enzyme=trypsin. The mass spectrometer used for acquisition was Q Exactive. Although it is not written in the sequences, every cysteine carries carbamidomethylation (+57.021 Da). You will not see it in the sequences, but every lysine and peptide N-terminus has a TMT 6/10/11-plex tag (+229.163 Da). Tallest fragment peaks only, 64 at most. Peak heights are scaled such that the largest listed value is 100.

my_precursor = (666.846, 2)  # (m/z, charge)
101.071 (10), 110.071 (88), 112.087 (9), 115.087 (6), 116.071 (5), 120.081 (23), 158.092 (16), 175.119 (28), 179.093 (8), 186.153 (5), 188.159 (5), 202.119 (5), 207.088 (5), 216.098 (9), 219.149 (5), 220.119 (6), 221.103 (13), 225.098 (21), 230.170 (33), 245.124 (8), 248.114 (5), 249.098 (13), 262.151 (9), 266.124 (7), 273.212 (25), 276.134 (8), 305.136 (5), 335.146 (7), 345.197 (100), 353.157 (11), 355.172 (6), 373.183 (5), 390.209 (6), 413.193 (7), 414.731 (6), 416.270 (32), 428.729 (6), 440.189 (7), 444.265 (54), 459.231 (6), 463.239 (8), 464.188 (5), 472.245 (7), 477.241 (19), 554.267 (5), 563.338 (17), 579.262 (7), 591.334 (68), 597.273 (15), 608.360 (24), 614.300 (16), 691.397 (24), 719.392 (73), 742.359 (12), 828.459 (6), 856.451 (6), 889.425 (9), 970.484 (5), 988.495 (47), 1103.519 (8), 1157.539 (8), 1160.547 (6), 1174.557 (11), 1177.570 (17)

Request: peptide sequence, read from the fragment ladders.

Since the precursor at m/z 666.846 has charge 2+, its neutral mass is 1331.677 Da.

y series, C-terminal residue first, counted from water plus a proton (19.018):
y1 175.119: +156.101 = R
y2 262.151: +87.032 = S
y3 390.209: +128.058 = Q
y4 477.241: +87.032 = S
y5 614.300: +137.059 = H
y6 742.359: +128.059 = Q
y7 889.425: +147.066 = F
y8 988.495: +99.070 = V
MH+ minus the last y ion: 344.19 = D with the terminal +229.16

b ladder, read from the N-terminal end, beginning with a proton (1.007):
b1 345.197: +344.190 = D with the terminal +229.16
b2 444.265: +99.068 = V
b3 591.334: +147.069 = F
b4 719.392: +128.058 = Q
b5 856.451: +137.059 = H

Match: DVFQHSQSR, calculated mass 1331.679 Da.

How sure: 0.99
Matched peaks: 101.071 -> Q immonium; 110.071 -> H immonium; 112.087 -> R-NH3 immonium; 120.081 -> F immonium; 158.092 -> y1-NH3; 175.119 -> y1; 207.088 -> int(HS-H2O); 216.098 -> int(SQ); 225.098 -> int(HS); 230.170 -> intact tag; 245.124 -> y2-NH3; 262.151 -> y2; 266.124 -> int(QH); 276.134 -> int(FQ); 335.146 -> int(QHS-H2O); 345.197 -> b1; 353.157 -> int(QHS); 373.183 -> y3-NH3; 390.209 -> y3; 413.193 -> int(FQH); 416.270 -> a2; 428.729 -> b5^2+; 440.189 -> int(HSQS); 444.265 -> b2; 459.231 -> y4-H2O; 463.239 -> b6-H2O^2+; 472.245 -> b6^2+; 477.241 -> y4; 563.338 -> a3; 591.334 -> b3; 597.273 -> y5-NH3; 614.300 -> y5; 691.397 -> a4; 719.392 -> b4; 742.359 -> y6; 828.459 -> a5; 856.451 -> b5; 889.425 -> y7; 970.484 -> y8-H2O; 988.495 -> y8